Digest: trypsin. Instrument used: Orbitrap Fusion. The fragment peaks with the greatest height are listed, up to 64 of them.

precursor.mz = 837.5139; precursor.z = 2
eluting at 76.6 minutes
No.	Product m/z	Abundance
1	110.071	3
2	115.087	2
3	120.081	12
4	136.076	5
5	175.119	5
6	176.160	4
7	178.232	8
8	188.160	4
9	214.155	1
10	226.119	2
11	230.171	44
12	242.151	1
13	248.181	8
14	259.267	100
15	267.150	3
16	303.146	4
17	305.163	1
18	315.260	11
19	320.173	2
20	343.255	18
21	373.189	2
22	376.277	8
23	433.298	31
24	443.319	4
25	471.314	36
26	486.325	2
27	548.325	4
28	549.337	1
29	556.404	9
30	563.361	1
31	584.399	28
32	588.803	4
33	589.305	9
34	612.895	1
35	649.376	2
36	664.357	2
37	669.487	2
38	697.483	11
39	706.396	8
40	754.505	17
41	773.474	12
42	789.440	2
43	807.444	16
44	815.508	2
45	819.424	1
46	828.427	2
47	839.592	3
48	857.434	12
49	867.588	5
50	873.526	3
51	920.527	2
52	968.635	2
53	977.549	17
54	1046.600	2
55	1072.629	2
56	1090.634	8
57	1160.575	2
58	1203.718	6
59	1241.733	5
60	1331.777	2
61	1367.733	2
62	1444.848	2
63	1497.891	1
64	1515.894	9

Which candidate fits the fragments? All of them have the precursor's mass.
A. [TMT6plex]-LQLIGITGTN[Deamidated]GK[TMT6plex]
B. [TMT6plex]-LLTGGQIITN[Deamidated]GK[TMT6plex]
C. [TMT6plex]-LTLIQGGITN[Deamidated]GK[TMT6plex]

Chosen: A ([TMT6plex]-LQLIGITGTN[Deamidated]GK[TMT6plex]).

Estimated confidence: 0.99
Matched peaks: y1 at 376.28 | y2 at 433.30 | y3 at 548.33 | y4 at 649.38 | y5 at 706.40 | y6 at 807.44 | y7 at 920.53 | y8 at 977.55 | y9 at 1090.63 | y10 at 1203.72 | y11 at 1331.78 | b1 at 343.26 | b2 at 471.31 | b3 at 584.40 | b4 at 697.48 | b5 at 754.51 | b6 at 867.59 | b7 at 968.64 | b10 at 1241.73 | y6-H2O at 789.44 | y9-H2O at 1072.63 | a1 at 315.26 | a2 at 443.32 | a3 at 556.40 | a4 at 669.49 | a6 at 839.59 | QL-CO internal at 214.16 | QL internal at 242.15 | tag ion at 230.17